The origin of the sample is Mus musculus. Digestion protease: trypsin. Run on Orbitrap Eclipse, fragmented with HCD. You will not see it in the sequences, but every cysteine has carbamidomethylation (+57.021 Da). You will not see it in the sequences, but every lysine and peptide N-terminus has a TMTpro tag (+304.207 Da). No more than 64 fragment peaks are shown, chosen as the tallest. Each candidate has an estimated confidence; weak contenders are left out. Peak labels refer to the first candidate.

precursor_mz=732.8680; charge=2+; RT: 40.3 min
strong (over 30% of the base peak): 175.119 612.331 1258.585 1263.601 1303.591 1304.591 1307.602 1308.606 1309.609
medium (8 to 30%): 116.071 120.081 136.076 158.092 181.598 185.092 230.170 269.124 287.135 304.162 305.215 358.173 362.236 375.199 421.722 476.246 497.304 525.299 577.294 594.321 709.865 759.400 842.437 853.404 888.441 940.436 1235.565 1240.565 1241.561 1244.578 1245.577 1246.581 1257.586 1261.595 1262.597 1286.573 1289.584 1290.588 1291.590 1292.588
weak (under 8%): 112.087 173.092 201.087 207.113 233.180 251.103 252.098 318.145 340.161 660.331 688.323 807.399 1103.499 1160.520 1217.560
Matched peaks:
175.119 → y1 +R
304.162 → y2 +E
375.199 → y3 +A
476.246 → y4 +T
577.294 → y5 +T
853.404 → y7 +FT[+27.9949]
940.436 → y8 +S
1103.499 → y9 +Y
362.236 → b1 +G
525.299 → b2 +Y
612.331 → b3 +S
759.400 → b4 +F
888.441 → b5 +T[+27.9949]
158.092 → y1-NH3
287.135 → y2-NH3
358.173 → y3-NH3
688.323 → y6-H2O
594.321 → b3-H2O
497.304 → a2
112.087 → imm. R-NH3
120.081 → imm. F
136.076 → imm. Y
305.215 → intact tag
Best hit: GYSFT[+27.9949]TTAER, 85%
Mods: formylation on T5
Elemental formula: C58[13C]7H98N14[15N]2O22
Calculated monoisotopic mass: 1463.7217 Da
Precursor mass error: -0.2 ppm
Intensity explained: 37%
Bonds covered: 9 of 9
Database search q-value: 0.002
Observed mass: 1463.721 Da